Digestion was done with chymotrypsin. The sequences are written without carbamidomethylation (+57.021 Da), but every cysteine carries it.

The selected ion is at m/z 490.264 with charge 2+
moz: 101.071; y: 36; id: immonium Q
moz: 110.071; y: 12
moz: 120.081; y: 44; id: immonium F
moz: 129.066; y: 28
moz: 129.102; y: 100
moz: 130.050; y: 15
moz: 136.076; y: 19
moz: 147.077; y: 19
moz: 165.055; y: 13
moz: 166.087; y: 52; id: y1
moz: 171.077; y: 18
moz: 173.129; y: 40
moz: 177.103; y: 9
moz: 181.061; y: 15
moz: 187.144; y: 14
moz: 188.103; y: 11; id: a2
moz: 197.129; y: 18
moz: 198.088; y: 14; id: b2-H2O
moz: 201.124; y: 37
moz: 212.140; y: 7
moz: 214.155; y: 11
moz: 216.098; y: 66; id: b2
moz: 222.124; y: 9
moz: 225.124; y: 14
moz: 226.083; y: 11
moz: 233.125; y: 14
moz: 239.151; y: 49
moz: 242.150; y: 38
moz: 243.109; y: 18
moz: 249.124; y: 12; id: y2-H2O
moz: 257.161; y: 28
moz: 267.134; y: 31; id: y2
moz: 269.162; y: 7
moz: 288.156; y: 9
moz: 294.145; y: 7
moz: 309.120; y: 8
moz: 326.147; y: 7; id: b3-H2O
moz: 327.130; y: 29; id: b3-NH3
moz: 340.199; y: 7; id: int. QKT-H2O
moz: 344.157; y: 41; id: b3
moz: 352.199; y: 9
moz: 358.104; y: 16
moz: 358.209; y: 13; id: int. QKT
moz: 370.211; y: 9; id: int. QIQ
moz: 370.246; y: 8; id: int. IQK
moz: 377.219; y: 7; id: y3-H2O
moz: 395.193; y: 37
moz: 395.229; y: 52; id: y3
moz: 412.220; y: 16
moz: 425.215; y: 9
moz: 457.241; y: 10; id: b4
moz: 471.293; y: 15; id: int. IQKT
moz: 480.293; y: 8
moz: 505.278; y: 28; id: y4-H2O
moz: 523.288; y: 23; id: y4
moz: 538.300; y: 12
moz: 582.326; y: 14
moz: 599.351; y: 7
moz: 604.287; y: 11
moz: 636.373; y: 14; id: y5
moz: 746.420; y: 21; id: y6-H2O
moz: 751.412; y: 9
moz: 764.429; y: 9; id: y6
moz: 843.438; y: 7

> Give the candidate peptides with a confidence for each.
TNQIQKTF (almost certain, 99%)